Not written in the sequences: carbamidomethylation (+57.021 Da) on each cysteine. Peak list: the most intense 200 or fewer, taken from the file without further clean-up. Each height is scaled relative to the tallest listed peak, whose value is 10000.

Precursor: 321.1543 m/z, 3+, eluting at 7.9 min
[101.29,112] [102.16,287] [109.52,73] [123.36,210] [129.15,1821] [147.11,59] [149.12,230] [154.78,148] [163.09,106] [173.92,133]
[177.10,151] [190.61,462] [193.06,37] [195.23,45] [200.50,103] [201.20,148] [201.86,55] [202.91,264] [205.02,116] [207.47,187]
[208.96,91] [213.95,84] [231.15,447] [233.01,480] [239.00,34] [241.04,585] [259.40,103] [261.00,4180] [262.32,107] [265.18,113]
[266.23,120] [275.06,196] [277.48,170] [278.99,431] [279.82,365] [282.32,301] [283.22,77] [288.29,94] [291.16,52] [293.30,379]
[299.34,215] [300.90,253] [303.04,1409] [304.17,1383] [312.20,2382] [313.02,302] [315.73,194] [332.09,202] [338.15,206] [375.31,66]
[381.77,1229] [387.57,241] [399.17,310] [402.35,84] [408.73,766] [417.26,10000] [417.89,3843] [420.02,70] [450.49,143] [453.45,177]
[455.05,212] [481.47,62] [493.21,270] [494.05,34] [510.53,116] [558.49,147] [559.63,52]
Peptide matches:
1. GAASGHGNYK (0.85)
2. other (0.15)
Modified residues: none
Calculated mass: 960.4413 Da
Intensity explained: 46%
Bonds covered: 3 of 9
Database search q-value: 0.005
Observed mass: 960.441 Da
Order taken from the database: G1-A2, G5-K10
Matched peaks: 129.15 = b2 or y1-H2O | 261.00 = b7-H2O++ | 338.15 = y6++ | 381.77 = y7++ | 417.26 = y8++

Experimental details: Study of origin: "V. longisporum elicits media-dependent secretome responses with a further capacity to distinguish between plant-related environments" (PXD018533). The sample material stems from Verticillium longisporum. Supernatant proteins precipitated with TCA/acetone, separated by 12% SDS-PAGE, lanes cut into ten slices, in-gel trypsin digestion; C18 PepMap nano-LC with LTQ Velos Pro MS/MS; Proteome Discoverer Sequest/Mascot search, spectral counting. Experimental condition: strain: Vl43; material: culture supernatant (exoproteome); medium: simulated xylem medium; time: 4 days in test medium after 4 days pre-culture. Peptides were generated by digestion with trypsin. Mass spectrometer LTQ Orbitrap Velos, fragmentation CID. The fragment scans are low resolution (about ±0.5 m/z).